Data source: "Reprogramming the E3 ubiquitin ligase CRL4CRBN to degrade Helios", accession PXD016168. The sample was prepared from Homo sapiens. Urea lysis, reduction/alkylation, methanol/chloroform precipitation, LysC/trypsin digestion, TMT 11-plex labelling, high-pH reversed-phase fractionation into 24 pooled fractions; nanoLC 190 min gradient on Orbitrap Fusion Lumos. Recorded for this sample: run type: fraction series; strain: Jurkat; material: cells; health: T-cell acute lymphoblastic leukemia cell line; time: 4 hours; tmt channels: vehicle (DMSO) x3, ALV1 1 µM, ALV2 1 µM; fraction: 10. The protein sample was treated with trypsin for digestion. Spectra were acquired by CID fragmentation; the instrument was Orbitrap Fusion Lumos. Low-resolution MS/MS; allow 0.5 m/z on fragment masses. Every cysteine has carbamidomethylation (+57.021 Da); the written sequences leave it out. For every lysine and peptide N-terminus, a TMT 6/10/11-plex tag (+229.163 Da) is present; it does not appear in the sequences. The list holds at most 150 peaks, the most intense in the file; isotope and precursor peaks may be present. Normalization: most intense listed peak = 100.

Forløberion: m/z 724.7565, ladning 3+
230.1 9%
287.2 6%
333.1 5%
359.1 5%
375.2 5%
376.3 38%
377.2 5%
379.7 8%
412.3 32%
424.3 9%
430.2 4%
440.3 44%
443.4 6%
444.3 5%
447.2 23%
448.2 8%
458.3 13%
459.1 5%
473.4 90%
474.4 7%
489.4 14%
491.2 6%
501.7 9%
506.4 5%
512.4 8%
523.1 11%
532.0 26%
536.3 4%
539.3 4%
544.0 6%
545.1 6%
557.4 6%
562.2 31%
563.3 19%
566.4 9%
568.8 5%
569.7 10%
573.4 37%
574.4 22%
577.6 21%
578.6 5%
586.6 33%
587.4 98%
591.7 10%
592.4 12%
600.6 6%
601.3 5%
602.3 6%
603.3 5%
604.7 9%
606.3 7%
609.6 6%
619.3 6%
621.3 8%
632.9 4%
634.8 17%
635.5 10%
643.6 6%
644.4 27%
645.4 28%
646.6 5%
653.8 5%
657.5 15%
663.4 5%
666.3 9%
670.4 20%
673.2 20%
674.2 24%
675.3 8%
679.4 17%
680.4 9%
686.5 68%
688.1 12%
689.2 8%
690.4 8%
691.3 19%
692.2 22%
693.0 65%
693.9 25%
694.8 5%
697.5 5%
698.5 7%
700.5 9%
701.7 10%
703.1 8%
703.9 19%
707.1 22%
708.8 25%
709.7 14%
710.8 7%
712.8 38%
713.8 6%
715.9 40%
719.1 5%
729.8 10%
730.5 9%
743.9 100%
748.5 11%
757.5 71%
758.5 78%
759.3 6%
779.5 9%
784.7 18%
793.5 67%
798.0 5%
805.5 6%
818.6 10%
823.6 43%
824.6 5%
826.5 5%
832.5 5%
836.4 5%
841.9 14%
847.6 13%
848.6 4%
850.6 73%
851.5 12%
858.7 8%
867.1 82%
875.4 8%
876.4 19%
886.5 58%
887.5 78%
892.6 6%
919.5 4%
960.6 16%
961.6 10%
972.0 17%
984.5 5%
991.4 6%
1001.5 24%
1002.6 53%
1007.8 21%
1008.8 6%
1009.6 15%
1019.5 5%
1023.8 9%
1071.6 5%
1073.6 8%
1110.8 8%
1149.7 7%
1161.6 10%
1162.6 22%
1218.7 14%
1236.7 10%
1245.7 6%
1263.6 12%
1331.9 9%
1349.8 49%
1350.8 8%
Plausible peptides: {"PLPPNVNTSSIHVNPK": "confident"}
Chemical formula: C92[13C]8H164N24[15N]2O27
Precursor mass error: +0.4 ppm
Matched intensity: 37%
Cleavages seen: 13 of 15
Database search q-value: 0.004
From protein: Pre-mRNA cleavage complex 2 protein Pcf11 (PCF11, O94913)
Residues: 149-164
Taxon: Homo sapiens
Stretches of unproven order: P1-L2, P4-N5
Marked peaks:
376.3	y1+
473.4	y2+
587.4	y3+
686.5	y4+
823.6	y5+
1023.8	y7+
512.4	y7++
606.3	y9++
663.4	y10++
712.8	y11++
818.6	y13++
867.1	y14++
440.3	b2+
748.5	b5+
847.6	b6+
532.0	b8++
1149.7	b9+
1236.7	b10+
1349.8	b11+
743.9	b12++
793.5	b13++
850.6	b14++
805.5	y5-H2O+
566.4	b9-H2O++
1218.7	b10-H2O+
412.3	a2+
377.2	y1+ isotope
474.4	y2+ isotope
824.6	y5+ isotope
848.6	b6+ isotope
1350.8	b11+ isotope